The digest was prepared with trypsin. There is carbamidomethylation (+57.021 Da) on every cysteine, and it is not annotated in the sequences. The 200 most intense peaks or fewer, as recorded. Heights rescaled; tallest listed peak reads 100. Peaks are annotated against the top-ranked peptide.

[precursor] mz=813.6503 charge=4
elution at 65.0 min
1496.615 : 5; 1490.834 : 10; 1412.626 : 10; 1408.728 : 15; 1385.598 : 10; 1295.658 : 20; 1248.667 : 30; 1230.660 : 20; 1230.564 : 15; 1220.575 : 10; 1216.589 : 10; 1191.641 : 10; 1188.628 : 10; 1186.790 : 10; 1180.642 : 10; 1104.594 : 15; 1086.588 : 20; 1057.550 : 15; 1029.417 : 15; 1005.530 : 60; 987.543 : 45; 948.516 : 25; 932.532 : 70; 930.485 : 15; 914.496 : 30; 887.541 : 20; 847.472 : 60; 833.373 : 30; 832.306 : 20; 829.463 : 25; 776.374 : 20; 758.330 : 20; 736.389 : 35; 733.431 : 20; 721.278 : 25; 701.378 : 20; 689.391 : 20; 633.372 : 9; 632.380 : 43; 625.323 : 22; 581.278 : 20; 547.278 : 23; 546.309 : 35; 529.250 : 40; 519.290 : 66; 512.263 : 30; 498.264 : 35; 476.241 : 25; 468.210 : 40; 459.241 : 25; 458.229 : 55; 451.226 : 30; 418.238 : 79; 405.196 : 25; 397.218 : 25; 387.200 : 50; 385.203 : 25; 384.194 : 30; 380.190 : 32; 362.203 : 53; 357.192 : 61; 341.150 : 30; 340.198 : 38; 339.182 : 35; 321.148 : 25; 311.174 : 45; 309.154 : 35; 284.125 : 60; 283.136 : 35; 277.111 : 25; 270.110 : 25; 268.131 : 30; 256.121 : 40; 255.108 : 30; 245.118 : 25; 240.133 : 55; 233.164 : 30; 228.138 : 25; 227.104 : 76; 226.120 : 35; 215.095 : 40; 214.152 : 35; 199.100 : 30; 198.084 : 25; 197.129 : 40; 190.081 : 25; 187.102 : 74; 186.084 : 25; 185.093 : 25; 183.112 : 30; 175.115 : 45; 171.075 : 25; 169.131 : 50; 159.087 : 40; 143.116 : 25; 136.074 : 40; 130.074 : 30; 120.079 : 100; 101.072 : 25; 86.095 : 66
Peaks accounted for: 120.079 imm(F), 418.238 y4, 86.095 imm(L/I), 519.290 y5, 357.192 b4, 284.125 internal GPE, 1005.530 y11, 847.472 y9, 387.200 y8-17(2+), 175.115 y1, 987.543 y11-18, 632.380 y6, 468.210 b5-18, 1248.667 y14, 101.072 imm(Q), 829.463 y9-18, 185.093 b2-18, 245.118 y2-17, 948.516 y10, 581.278 b6-18, 733.431 y7, 1086.588 y12-18, 1230.660 y14-18, 930.485 y10-18, 1104.594 y12, 1029.417 b9, 1412.626 b13-18, 1490.834 y16-18, 633.372 y6+i
Ranking:
* TTGPEIWEDTDGQVDVFISGVGTGGTLTGVSR (prob. 90%)
Modified residues: none | Chemical formula: C140H219N37O52 | Calculated monoisotopic mass: 3250.5630 Da | Precursor mass error: +2.8 ppm